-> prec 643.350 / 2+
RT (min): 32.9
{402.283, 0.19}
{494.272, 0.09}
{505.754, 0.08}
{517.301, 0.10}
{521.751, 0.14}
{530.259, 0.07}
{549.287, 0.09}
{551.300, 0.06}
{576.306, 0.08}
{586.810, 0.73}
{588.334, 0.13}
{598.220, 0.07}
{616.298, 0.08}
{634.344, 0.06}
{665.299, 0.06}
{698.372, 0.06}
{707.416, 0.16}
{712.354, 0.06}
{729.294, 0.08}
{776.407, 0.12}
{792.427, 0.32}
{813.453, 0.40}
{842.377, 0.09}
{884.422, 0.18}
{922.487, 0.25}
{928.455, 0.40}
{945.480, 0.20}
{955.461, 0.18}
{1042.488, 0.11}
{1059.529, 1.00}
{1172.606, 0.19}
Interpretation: LLNH(+15.99)GFADAIAK, probability 90%
Formula: C58H92N16O17; Bonds covered: 9 of 11; Precursor neutral mass: 1284.685 Da
Marked peaks: 517.301 (y5), 588.334 (y6), 792.427 (y8), 945.480 (y9), 1059.529 (y10), 530.259 (y10 2+), 1172.606 (y11), 586.810 (y11 2+), 494.272 (b4), 551.300 (b5), 698.372 (b6), 884.422 (b8), 955.461 (b9), 928.455 (y9-NH3), 1042.488 (y10-NH3), 521.751 (y10-NH3 2+), 634.344 (precursor-H2O 2+)

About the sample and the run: Sample origin: Arabidopsis thaliana. Sample details: strain: Col-0; time: 2.5 weeks growth; medium: soil, 16 hour photoperiod. Proteins were cut into peptides with trypsin. Note that the instrument was Q Exactive.